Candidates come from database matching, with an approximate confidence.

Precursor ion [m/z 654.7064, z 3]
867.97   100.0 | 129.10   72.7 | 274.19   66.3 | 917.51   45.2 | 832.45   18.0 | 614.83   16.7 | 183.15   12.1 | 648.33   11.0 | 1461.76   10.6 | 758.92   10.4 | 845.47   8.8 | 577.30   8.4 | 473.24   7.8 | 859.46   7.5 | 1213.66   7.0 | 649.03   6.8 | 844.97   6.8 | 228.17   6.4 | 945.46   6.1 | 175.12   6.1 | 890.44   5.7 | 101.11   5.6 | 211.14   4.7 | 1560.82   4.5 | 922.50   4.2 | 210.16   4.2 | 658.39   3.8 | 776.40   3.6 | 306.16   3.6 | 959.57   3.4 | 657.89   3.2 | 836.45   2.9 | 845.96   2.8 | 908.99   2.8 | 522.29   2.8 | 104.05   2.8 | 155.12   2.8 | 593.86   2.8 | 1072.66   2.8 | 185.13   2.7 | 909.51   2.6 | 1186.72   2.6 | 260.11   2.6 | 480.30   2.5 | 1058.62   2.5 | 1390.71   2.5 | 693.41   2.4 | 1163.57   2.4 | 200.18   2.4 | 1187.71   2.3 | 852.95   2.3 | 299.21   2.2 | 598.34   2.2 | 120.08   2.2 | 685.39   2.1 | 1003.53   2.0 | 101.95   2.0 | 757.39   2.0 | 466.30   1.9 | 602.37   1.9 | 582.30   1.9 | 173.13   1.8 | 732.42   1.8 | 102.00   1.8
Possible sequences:
* KVAFFRPIINQASTDVR: very strong
PTMs: none; Molecular formula: C89H144N26O24; Monoisotopic mass: 1961.0847 Da; Precursor mass error: +6.5 ppm; Share of listed intensity explained: 68%; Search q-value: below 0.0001; Protein's organism: Nitratidesulfovibrio vulgaris; Residues the ladder does not order: P7-I8, S13-D15
Assignments: y(1) (175.12) | y(2) (274.19) | y(5) (577.30) | y(6) (648.33) | y(7) (776.40) | y(8) (890.44) | y(9) (1003.53) | y(11) (1213.66) | y(12)++ (685.39) | y(13)++ (758.92) | y(14)++ (832.45) | y(15)++ (867.97) | y(16)++ (917.51) | b(2) (228.17) | b(3) (299.21) | b(8)++ (480.30) | b(9) (1072.66) | b(10) (1186.72) | b(10)++ (593.86) | b(11)++ (657.89) | b(12)++ (693.41) | b(15)++ (844.97) | y(4)-NH3 (473.24) | y(15)-NH3++ (859.46) | y(16)-NH3++ (908.99) | b(2)-H2O (210.16) | b(2)-NH3 (211.14) | b(6)-NH3 (732.42) | b(15)-NH3++ (836.45) | a(1) (101.11) | a(2) (200.18) | precursor-NH3+++ (649.03) | int(AFFR) (522.29) | immonium F (120.08) | b(11)++ M+1 (658.39) | b(15)++ M+1 (845.47)

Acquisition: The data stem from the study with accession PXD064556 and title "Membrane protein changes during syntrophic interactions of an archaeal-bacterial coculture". The study's record names Nitratidesulfovibrio vulgaris str. Hildenborough and Methanococcus maripaludis S2. The sample: material: whole cells; medium: CCMA medium, anaerobic, 37 °C; time: stationary phase. Protein digestion was performed with trypsin. Recorded with HCD fragmentation (instrument: Orbitrap Exploris 480).